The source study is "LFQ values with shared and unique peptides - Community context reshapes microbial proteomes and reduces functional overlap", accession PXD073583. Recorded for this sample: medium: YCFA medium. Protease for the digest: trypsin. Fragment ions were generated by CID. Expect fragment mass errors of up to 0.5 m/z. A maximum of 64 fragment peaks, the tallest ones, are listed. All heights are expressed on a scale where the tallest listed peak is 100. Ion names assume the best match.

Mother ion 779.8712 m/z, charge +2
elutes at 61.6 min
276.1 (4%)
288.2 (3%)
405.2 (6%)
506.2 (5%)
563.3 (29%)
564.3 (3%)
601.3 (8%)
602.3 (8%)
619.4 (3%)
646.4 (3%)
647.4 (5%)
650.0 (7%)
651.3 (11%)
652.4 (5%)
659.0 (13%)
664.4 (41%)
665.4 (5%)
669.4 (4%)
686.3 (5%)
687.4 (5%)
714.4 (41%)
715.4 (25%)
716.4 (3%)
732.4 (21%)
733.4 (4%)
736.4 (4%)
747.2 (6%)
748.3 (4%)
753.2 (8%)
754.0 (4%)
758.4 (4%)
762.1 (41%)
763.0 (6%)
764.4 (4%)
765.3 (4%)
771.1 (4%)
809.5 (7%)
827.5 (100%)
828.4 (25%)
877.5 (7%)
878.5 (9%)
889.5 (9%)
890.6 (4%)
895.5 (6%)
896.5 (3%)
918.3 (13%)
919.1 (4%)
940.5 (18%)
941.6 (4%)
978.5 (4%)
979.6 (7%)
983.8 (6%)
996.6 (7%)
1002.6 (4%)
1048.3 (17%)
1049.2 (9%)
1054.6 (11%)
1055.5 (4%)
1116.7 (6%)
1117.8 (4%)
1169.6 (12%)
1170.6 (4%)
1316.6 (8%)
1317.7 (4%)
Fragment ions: y2 (276.1), y3 (405.2), y4 (506.2), y5 (563.3), y6 (664.4), y7 (827.5), y8 (940.5), y9 (1054.6), y10 (1169.6), y11 (1316.6), y11^2+ (659.0), b5 (619.4), b6 (732.4), b7 (895.5), b8 (996.6), y6-H2O (646.4), y6-NH3 (647.4), y7-H2O (809.5), b5-H2O (601.3), b5-NH3 (602.3), b6-H2O (714.4), b7-H2O (877.5), b7-NH3 (878.5), b8-H2O (978.5), b8-NH3 (979.6), precursor-H2O^2+ (771.1), y5 M+1 (564.3), y6 M+1 (665.4), b6 M+1 (733.4), y7 M+1 (828.4), b7 M+1 (896.5), y8 M+1 (941.6), y9 M+1 (1055.5), y10 M+1 (1170.6), y11 M+1 (1317.7)
Best candidate: ELFDNIYTGTETR
Match confidence: confident
Modified residues: none | Molecular formula: C68H103N17O25 | Intensity explained: 66% | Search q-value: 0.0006 | Source protein: Permease (SAMN02745229_03969, A0A1M6FTV0) | Stretches of unproven order: E1-L2, T12-R13